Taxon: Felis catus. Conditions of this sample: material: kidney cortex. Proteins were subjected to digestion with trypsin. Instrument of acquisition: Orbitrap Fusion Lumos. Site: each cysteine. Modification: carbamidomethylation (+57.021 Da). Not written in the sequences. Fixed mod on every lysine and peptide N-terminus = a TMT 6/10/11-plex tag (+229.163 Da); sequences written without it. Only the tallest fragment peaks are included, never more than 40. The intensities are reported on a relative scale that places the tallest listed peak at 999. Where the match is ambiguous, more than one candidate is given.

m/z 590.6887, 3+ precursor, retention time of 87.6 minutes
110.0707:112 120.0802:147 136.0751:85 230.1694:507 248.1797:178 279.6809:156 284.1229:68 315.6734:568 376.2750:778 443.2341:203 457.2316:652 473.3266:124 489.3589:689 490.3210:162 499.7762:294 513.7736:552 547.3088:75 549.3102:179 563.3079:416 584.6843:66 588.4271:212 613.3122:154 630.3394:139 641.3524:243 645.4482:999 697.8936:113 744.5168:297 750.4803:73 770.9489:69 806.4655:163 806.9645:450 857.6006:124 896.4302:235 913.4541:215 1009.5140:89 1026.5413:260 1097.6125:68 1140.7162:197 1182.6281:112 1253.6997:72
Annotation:
376.2750	y1 +K
489.3589	y2 +L
588.4271	y3 +V
645.4482	y4 +G
744.5168	y5 +V
857.6006	y6 +L
1140.7162	y9 +PGE
630.3394	b3 +ERD
315.6734	b3 2+
913.4541	b6 +PGE
457.2316	b6 2+
1026.5413	b7 +L
513.7736	b7 2+
563.3079	b8 2+ +V
1182.6281	b9 +G
641.3524	b10 2+ +V
697.8936	b11 2+ +L
613.3122	b3-NH3
896.4302	b6-NH3
1009.5140	b7-NH3
584.6843	prec-H2O 3+
284.1229	internal PGE
230.1694	tag ion
Peptide candidates: {"ERDPGELVGVLK": "strong, 95%"}
PTMs: only the fixed ones
Calculated mass: 1769.0453 Da
Error: -0.6 ppm
Matched intensity: 75%
Backbone bonds with an ion: 7 of 11
Source protein: Cadherin domain-containing protein (CDHR2, A0ABI7ZII5)
Observed mass: 1769.044 Da
Stretches of unproven order: E1-D3, P4-E6